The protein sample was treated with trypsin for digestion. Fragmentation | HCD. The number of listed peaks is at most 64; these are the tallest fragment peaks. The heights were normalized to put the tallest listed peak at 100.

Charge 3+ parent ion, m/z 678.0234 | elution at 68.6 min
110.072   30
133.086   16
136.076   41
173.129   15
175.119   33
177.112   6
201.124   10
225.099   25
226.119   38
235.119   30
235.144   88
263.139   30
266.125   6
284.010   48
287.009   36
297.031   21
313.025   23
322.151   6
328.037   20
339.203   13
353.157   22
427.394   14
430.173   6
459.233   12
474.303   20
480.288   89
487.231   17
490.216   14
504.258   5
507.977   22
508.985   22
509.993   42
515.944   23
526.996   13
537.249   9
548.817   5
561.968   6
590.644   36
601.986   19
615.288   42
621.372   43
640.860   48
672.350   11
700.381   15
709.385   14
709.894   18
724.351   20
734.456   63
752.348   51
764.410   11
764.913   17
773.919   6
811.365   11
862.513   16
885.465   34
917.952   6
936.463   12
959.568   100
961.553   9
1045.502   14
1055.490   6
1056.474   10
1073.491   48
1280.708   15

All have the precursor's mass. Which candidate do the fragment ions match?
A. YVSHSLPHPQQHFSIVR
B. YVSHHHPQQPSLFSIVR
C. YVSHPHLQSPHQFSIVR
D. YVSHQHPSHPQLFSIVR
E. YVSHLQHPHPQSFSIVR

D - YVSHQHPSHPQLFSIVR.

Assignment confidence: firm, 99%
Fragment assignments:
imm H 110.072
imm Y 136.076
int(SI-CO) 173.129
y1 175.119
int(SI) 201.124
int(SH) 225.099
int(PQ) 226.119
int(HP) 235.119
a2 235.144
b2 263.139
int(HQ) 266.125
int(HPS) 322.151
int(PQL) 339.203
int(SHQ) 353.157
a4 459.233
y4 474.303
y8^2 480.288
b4 487.231
int(SHQH) 490.216
b9^2 537.249
y9^2 548.817
y15^3 590.644
b5 615.288
y5 621.372
y11^2 640.860
parent-NH3^3 672.350
y12-H2O^2 700.381
y12^2 709.385
a6 724.351
y6 734.456
b6 752.348
y13-H2O^2 764.410
y13-H2O^2 13C 764.913
y7 862.513
y15^2 885.465
y8 959.568
a9 1045.502
b9-H2O 1055.490
b9-NH3 1056.474
b9 1073.491
y11 1280.708